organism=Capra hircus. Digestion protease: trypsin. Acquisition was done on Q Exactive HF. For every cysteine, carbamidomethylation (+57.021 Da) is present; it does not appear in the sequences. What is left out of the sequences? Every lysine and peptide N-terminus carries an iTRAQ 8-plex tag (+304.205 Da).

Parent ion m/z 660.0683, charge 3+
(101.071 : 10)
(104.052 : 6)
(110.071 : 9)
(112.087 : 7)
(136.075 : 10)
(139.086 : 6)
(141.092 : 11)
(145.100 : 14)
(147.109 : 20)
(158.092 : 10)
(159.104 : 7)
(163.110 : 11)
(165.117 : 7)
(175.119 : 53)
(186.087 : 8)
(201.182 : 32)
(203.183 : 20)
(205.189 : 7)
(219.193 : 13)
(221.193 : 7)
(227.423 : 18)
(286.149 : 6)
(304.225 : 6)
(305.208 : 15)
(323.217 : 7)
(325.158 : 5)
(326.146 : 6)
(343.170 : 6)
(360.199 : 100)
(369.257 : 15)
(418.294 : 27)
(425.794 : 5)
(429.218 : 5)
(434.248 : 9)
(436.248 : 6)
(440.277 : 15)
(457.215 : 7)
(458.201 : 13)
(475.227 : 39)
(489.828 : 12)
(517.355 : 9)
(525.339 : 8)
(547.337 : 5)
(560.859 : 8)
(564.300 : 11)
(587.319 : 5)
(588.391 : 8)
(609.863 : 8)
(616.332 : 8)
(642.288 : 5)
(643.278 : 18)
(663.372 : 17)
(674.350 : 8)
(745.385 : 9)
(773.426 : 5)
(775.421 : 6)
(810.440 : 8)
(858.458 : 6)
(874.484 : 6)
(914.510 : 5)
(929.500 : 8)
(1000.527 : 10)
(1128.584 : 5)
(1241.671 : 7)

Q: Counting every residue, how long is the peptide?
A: It contains 12 residues.

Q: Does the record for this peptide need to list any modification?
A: No, there is none to report.

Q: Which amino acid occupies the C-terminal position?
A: Arginine, written R.

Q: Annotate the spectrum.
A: 175.12 y_1, 305.21 intact tag, 369.26 b_1^2, 489.83 b_3^2, 158.09 y_1-NH3, 1000.53 y_9, 101.07 Q immonium, 745.39 y_6, 525.34 b_4^2, 560.86 b_5^2, 929.50 y_8, 616.33 y_5, 1241.67 y_11, 112.09 R-NH3 immonium, 286.15 y_2-H2O, 858.46 y_7, 1128.58 y_10, 425.79 b_2^2

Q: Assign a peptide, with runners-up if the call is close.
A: KLQAALEQALER - almost certain, 99%

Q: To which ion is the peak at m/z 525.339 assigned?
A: The signal at m/z 525.339 corresponds to b_4^2, namely the first 4 residues (KLQA), charge 2+.